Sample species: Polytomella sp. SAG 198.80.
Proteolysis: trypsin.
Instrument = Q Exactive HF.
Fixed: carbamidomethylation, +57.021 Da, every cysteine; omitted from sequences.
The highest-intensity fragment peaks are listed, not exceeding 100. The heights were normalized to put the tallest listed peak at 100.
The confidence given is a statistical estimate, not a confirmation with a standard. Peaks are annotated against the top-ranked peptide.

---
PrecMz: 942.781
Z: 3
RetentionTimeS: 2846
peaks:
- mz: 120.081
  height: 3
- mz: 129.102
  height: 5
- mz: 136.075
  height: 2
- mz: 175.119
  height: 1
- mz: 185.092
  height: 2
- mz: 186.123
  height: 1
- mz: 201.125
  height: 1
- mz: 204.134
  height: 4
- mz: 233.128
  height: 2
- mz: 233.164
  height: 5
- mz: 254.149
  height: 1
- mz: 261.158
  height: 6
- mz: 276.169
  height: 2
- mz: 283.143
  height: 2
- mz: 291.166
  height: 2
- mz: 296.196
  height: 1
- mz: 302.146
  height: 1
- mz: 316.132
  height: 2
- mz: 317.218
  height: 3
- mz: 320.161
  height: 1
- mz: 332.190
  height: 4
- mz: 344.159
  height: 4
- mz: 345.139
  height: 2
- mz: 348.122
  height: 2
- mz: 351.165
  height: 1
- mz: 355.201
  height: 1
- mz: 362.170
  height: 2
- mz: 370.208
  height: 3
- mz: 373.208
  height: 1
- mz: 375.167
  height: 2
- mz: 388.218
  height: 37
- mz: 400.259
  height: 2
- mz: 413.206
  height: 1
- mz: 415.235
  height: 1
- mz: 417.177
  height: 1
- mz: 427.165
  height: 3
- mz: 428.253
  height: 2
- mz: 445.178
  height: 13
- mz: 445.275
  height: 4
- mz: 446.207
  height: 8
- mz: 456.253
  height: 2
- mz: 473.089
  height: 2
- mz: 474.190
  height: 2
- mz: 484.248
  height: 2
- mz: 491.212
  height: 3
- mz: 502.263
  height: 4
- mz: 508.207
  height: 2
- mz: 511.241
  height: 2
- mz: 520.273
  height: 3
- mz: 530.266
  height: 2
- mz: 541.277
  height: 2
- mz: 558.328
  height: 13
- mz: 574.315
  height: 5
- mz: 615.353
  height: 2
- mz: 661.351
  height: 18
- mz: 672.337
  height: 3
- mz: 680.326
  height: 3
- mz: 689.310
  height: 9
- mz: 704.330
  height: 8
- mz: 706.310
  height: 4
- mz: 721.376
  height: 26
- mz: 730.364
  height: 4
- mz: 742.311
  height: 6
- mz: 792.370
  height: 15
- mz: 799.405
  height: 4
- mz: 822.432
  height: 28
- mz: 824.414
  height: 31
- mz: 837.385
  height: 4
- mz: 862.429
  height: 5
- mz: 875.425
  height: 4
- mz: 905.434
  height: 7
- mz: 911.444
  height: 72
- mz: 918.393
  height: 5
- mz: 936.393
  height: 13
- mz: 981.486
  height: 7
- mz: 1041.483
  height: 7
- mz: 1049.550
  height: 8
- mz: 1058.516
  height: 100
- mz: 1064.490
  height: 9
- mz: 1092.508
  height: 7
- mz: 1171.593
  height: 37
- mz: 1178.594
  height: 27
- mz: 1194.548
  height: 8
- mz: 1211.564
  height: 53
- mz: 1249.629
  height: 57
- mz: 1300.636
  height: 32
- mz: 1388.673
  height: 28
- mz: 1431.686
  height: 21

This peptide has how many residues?
It contains 24 residues.

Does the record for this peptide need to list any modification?
None.

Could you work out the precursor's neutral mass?
It is 2825.321 Da, since (m/z − 1.00728) × 3 gives that value.

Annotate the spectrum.
y9: 1058.516
y8: 911.444
b10: 1211.564
y10: 1171.593
y11: 1300.636
y7: 824.414
b6: 721.376
y12: 1431.686
y6: 661.351
b10-NH3: 1194.548
b6-NH3: 704.330
y9-NH3: 1041.483
b8: 981.486
IF internal: 261.158
IF-CO internal: 233.164
y5: 574.315
y1-H2O: 129.102
y4: 445.275
PYT-H2O internal: 344.159
y2: 204.134
PYTE internal: 491.212
y3: 317.218
immonium F: 120.081
y4-NH3: 428.253
YSEQ internal: 508.207
PYT internal: 362.170
b2: 276.169
PSM internal: 316.132
PS internal: 185.092
immonium Y: 136.075
SME internal: 348.122
SEQ internal: 345.139
YNP internal: 375.167
y2-H2O: 186.123

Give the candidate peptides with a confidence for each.
FKPAYNPYTEPSMEIFSYSEQLGK
Estimated confidence: confident, 99%